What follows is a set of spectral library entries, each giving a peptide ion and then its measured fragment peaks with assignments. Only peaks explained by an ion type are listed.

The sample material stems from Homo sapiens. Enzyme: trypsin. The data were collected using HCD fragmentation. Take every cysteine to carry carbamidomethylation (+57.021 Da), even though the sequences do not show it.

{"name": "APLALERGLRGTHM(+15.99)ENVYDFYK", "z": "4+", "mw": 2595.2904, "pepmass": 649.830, "peakList": [[136.0757, 1.000, "imm Y"], [632.3211, 0.782, "y21^4 13C"], [634.0807, 0.719, "parent-CH4SO^4 13C"], [632.0707, 0.680, "y21^4"], [120.0809, 0.660, "imm F"], [147.1127, 0.623, "y1"], [634.3309, 0.554, "parent-CH4SO^4 13C2"], [686.8939, 0.537, "b13^2"], [141.1022, 0.512, "a2"], [633.8304, 0.500, "parent-CH4SO^4"], [735.3338, 0.455, "y5"], [457.2442, 0.419, "y3"], [810.0745, 0.404, "y20^3"], [169.0971, 0.393, "b2"], [310.1760, 0.386, "y2"], [588.3062, 0.380, "b16^3"], [129.1023, 0.375, "y1-H2O"], [130.0863, 0.363, "y1-NH3"], [842.4248, 0.287, "y21^3"], [714.0251, 0.275, "b19^3"], [948.4459, 0.205, "y7"], [550.2909, 0.202, "b15^3"], [772.3810, 0.193, "y19^3"], [572.2708, 0.182, "y4"], [645.5753, 0.172, "parent-NH3^4"], [645.8243, 0.171, "parent-NH3^4 13C"], [834.4014, 0.158, "y6"], [507.2772, 0.158, "b14^3"], [1070.5365, 0.155, "b19^2"], [621.3271, 0.152, "b17^3"], [282.1811, 0.101, "b3"], [1077.4934, 0.095, "y8"], [881.9613, 0.086, "b16^2"]]}
Posterior probability: 0.99